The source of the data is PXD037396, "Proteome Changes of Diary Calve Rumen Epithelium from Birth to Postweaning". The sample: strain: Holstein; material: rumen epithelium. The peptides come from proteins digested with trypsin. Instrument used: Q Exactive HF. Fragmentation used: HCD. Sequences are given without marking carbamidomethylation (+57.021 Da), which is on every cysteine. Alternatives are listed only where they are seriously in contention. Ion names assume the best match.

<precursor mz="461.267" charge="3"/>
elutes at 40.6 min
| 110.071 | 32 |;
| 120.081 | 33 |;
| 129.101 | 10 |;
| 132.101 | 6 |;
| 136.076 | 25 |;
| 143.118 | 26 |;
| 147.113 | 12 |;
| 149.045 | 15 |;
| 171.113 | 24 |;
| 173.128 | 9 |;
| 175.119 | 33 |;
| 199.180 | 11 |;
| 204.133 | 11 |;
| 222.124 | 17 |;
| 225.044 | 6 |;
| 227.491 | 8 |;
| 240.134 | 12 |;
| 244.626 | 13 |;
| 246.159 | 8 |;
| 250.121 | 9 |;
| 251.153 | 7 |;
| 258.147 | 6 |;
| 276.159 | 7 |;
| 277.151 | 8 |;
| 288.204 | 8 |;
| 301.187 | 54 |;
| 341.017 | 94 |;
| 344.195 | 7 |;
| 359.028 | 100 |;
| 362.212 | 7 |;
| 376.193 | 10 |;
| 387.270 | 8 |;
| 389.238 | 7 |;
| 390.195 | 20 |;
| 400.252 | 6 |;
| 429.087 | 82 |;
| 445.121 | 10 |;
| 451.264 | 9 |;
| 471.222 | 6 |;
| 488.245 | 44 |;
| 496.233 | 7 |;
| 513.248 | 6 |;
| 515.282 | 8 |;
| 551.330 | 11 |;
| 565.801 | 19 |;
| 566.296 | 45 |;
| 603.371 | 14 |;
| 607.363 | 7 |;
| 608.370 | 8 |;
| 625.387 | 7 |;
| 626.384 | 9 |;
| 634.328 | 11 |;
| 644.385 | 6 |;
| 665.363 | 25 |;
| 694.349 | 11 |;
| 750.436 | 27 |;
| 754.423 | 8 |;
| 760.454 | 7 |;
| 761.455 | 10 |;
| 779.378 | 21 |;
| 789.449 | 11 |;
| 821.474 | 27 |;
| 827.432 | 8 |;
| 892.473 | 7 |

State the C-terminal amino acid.
Residue: lysine (K).

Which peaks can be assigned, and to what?
110.071 H immonium | 120.081 F immonium | 129.101 y1-H2O | 147.113 y1 | 204.133 y2 | 258.147 y5(2+) | 301.187 y3 | 362.212 b3-NH3 | 400.252 y4 | 515.282 y5 | 754.423 b6

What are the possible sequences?
KLHLFDIDVPGK, firm, 99%

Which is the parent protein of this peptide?
Omega-amidase NIT2 (NIT2, Q2T9R6), residues 112 to 123.

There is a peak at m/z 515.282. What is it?
It is y5 at m/z 515.282: the last 5 residues (DVPGK), charge 1+.

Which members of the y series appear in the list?
y1, y2, y3, y4 and y5.